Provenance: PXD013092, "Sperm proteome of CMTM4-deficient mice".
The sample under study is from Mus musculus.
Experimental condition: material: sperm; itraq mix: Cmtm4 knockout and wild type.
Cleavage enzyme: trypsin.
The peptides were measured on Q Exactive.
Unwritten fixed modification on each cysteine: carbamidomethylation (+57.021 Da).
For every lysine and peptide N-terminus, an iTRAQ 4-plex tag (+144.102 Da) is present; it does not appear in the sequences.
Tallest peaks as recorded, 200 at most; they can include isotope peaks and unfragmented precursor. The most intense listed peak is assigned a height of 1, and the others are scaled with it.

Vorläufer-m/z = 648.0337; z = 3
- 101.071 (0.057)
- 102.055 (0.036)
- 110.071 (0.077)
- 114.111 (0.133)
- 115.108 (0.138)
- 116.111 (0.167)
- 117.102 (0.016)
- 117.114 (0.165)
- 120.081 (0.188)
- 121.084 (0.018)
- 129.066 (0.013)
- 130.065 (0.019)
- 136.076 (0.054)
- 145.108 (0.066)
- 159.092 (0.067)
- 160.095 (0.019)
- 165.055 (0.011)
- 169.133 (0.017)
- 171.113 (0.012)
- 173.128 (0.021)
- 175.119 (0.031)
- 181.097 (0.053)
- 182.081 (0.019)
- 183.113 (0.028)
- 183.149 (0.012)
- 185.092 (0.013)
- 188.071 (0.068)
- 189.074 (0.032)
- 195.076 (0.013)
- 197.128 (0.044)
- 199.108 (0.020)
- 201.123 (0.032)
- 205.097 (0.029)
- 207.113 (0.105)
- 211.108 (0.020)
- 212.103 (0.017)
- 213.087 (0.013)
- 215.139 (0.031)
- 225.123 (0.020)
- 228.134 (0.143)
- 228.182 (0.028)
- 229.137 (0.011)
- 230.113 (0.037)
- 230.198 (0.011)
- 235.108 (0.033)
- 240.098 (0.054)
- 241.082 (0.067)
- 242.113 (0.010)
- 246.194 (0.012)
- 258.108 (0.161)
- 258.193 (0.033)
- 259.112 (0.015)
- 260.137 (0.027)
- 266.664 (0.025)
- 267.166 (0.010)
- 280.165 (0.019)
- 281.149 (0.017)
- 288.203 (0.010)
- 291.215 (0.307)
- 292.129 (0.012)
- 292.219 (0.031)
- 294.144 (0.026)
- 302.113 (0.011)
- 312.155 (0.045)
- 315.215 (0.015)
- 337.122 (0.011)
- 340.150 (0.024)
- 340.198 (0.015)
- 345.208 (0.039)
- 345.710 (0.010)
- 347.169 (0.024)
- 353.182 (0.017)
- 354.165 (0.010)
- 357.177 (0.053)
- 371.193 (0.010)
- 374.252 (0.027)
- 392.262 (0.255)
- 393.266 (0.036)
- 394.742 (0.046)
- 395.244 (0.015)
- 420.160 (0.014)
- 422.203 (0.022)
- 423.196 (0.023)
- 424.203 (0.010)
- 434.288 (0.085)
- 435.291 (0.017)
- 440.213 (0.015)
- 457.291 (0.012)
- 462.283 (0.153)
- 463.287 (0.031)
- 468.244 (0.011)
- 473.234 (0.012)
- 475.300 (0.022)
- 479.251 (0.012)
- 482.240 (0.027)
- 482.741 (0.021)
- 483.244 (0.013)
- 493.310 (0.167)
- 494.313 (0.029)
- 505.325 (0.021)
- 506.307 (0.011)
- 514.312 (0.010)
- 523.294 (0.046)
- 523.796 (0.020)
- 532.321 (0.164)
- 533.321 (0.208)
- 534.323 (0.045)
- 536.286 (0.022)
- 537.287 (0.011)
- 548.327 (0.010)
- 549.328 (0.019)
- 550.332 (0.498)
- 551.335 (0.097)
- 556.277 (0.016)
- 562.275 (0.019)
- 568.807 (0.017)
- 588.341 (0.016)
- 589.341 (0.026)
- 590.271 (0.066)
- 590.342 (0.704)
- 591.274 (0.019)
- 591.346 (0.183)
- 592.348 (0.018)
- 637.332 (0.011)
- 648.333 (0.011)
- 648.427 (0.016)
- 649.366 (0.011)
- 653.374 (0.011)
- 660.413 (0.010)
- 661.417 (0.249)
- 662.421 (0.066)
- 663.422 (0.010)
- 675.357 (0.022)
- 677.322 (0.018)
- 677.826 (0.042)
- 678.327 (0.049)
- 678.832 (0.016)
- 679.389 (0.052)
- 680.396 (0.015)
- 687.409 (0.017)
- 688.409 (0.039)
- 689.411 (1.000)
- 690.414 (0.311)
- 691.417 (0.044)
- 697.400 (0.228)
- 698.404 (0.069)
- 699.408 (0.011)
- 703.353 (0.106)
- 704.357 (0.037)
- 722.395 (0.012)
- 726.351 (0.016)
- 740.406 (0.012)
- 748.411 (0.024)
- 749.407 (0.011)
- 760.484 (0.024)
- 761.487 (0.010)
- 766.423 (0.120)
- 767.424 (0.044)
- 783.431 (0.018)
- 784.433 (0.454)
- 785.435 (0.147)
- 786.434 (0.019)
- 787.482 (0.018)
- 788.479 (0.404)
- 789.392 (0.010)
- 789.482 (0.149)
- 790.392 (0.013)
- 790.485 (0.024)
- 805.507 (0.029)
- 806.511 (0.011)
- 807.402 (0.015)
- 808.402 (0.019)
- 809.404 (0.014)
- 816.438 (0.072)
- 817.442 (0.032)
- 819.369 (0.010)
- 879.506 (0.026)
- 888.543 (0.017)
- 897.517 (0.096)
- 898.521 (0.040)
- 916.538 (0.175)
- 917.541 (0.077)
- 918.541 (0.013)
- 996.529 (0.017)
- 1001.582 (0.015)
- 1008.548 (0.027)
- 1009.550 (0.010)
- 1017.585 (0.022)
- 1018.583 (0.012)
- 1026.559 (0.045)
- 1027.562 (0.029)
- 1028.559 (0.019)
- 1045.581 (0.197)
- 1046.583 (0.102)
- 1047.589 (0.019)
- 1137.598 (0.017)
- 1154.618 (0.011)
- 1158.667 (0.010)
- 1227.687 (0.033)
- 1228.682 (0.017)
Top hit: LGFAGVVQEISFGTTK
Assignment confidence: firm, 99%
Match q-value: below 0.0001
From protein: T-complex protein 1 subunit epsilon (Cct5, P80316)
Organism: Mus musculus
Assigned peaks:
291.215: y1+
392.262: y2+
493.310: y3+
550.332: y4+
697.400: y5+
784.433: y6+
897.517: y7+
1026.559: y8+
1154.618: y9+
258.193: b1+
315.215: b2+
462.283: b3+
533.321: b4+
590.342: b5+
689.411: b6+
788.479: b7+
916.538: b8+
1045.581: b9+
1158.667: b10+
374.252: y2-H2O+
475.300: y3-H2O+
532.321: y4-H2O+
266.664: y4-H2O++
679.389: y5-H2O+
340.198: y5-H2O++
766.423: y6-H2O+
879.506: y7-H2O+
1008.548: y8-H2O+
1137.598: y9-NH3+
568.807: y9-H2O++
1227.687: b11-H2O+
230.198: a1+
434.288: a3+
505.325: a4+
661.417: a6+
760.484: a7+
888.543: a8+
1017.585: a9+
129.066: internal AG
173.128: internal IS-CO
183.113: internal IS-H2O
201.123: internal IS
205.097: internal GF
207.113: internal SF-CO
228.134: internal VQ
230.113: internal QE-CO
235.108: internal SF
240.098: internal QE-H2O
258.108: internal QE
292.129: internal SFG
353.182: internal QEI-H2O
357.177: internal VQE
371.193: internal QEI
101.071: immonium Q
102.055: immonium E
120.081: immonium F
145.108: cleaved tag
114.111: tag reporter
115.108: tag reporter
116.111: tag reporter
117.102: tag reporter
117.114: tag reporter
121.084: immonium F 13C
229.137: internal VQ 13C
259.112: internal QE 13C
267.166: y4-H2O++ 13C
292.219: y1+ 13C
393.266: y2+ 13C
435.291: a3+ 13C
463.287: b3+ 13C
494.313: y3+ 13C
534.323: b4+ 13C
551.335: y4+ 13C
591.346: b5+ 13C
592.348: b5+ 13C2
662.421: a6+ 13C
663.422: a6+ 13C2
680.396: y5-H2O+ 13C
690.414: b6+ 13C
691.417: b6+ 13C2
698.404: y5+ 13C
699.408: y5+ 13C2
761.487: a7+ 13C
767.424: y6-H2O+ 13C
785.435: y6+ 13C
786.434: y6+ 13C2
789.482: b7+ 13C
790.485: b7+ 13C2
898.521: y7+ 13C
917.541: b8+ 13C
918.541: b8+ 13C2
1009.550: y8-H2O+ 13C
1018.583: a9+ 13C
1027.562: y8+ 13C
1028.559: y8+ 13C2
1046.583: b9+ 13C
1047.589: b9+ 13C2
1228.682: b11-H2O+ 13C